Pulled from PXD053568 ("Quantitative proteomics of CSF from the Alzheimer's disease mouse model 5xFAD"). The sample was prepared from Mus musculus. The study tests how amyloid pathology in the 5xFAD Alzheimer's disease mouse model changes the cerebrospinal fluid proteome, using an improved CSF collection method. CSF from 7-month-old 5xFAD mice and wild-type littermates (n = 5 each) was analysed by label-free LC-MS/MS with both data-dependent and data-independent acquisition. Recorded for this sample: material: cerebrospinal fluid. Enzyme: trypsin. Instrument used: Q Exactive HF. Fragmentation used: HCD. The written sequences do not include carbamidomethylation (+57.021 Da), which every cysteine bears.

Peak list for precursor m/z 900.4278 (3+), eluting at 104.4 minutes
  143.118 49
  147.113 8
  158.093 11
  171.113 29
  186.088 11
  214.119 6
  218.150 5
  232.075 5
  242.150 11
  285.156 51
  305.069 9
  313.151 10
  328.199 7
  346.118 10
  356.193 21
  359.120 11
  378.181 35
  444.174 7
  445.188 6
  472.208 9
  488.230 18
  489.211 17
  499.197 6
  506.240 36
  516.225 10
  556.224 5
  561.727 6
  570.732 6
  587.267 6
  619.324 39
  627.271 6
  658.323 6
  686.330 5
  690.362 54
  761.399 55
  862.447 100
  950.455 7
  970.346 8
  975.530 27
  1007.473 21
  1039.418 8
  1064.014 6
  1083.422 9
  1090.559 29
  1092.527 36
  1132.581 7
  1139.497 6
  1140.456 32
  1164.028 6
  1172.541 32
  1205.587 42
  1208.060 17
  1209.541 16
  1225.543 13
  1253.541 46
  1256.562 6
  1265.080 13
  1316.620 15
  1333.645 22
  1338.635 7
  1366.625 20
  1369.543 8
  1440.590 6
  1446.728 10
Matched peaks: none made
Top candidate: unidentified
Neutral mass: 2698.262 Da